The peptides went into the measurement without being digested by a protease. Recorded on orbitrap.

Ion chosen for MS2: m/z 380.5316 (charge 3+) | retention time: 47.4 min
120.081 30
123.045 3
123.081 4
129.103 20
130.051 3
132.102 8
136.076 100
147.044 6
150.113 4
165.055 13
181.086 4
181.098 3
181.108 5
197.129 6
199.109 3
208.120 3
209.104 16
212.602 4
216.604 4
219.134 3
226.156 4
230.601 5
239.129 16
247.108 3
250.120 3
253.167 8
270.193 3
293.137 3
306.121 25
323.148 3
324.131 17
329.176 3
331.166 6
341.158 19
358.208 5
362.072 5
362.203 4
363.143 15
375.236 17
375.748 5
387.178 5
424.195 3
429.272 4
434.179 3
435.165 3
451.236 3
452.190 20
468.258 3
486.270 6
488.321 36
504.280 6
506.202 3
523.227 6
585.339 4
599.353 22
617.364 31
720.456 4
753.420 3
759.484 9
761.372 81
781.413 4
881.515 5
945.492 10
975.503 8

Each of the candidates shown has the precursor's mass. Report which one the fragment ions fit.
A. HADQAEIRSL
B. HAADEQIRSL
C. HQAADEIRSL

HADQAEIRSL, candidate A.

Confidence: near certain, 99%
Fragment assignments: y4 488.321; y5 617.364; b3-H2O 306.121; y5-H2O 599.353; b4 452.190; y3 375.236; b3 324.131; b2 209.104; y1 132.102; int(EIRS) 486.270; b5 523.227; y3-NH3 358.208; a2 181.108; a4 424.195; b5-NH3 506.202; b4-H2O 434.179; y2 219.134; b4-NH3 435.165